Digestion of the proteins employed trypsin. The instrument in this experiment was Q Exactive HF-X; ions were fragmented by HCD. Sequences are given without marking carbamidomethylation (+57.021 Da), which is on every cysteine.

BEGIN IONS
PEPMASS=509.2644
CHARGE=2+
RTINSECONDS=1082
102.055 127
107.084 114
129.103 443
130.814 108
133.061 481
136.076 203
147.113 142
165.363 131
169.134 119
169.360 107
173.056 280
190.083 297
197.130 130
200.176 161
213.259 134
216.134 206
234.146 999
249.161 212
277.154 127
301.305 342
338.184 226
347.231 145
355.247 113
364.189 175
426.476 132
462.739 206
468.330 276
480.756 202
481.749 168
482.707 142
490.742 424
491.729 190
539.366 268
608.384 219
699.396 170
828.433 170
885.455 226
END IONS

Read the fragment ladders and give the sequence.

Precursor neutral mass is 1016.514 Da (m/z 509.2644, charge state 2+).

Here is the b series, read from the N-terminus and starting from a proton (1.007):
b? 355.247: +354.240 = an unresolved gap
b? 468.330: +113.083 = L/I
b? 539.366: +71.036 = A
b? 699.396: +160.030 = C(+57.02)
b? 828.433: +129.037 = E
b? 885.455: +57.022 = G
(MH+ - H2O) less the final b ion: 114.06 = N

The steps fix [354.240]LACEGN, where a mass stands for residues that they leave open. Leu and Ile weigh the same, so both are written L.

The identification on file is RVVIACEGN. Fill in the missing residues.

The gap of 354.240 is RVV, calculated 354.238.
Total: 1016.507 Da calculated, 1016.514 Da from the precursor.

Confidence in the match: 99%
Identified fragments:
mz,ion
102.055,immonium E
133.061,y1
173.056,y2-NH3
190.083,y2
355.247,b3
468.330,b4
539.366,b5
699.396,b6
828.433,b7
885.455,b8